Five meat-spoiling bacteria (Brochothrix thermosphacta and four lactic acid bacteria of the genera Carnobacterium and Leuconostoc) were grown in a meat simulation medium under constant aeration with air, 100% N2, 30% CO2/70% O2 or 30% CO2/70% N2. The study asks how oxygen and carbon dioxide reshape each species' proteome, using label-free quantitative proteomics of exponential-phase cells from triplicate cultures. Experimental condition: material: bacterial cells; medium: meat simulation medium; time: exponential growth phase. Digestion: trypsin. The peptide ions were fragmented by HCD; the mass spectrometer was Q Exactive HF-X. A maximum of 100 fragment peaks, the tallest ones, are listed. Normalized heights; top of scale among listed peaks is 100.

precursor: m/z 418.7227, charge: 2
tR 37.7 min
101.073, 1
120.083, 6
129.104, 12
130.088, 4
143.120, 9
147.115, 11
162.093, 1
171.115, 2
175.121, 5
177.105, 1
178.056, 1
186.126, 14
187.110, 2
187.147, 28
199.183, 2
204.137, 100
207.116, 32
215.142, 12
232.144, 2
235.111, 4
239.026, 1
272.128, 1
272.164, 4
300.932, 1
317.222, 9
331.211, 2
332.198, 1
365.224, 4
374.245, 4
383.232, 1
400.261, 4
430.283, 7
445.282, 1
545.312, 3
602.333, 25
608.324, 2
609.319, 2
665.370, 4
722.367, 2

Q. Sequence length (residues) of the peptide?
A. Length: 8 residues.

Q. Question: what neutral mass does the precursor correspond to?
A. Applying (m/z − 1.00728) × 2 yields 835.431 Da.

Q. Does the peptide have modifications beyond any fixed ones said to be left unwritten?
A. Nope.

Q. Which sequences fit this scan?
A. SFGDVVGR
Certainty: high, 99%
Other possibilities: none

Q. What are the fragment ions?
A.
207.116 → a2
602.333 → y6
430.283 → y4
120.083 → immonium F
175.121 → y1
235.111 → b2
545.312 → y5
331.211 → y3
232.144 → y2
272.128 → int GDV

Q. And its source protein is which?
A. NlpC/P60 family protein (RAK27_08895, A0AAW9JQM7, Carnobacterium maltaromaticum), residues 128 to 135.

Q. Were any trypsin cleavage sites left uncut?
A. None.

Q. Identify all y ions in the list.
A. y1, y2, y3, y4, y5 and y6.

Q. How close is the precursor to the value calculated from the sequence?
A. Compared with the calculated m/z (418.7167), the error amounts to +14.4 ppm.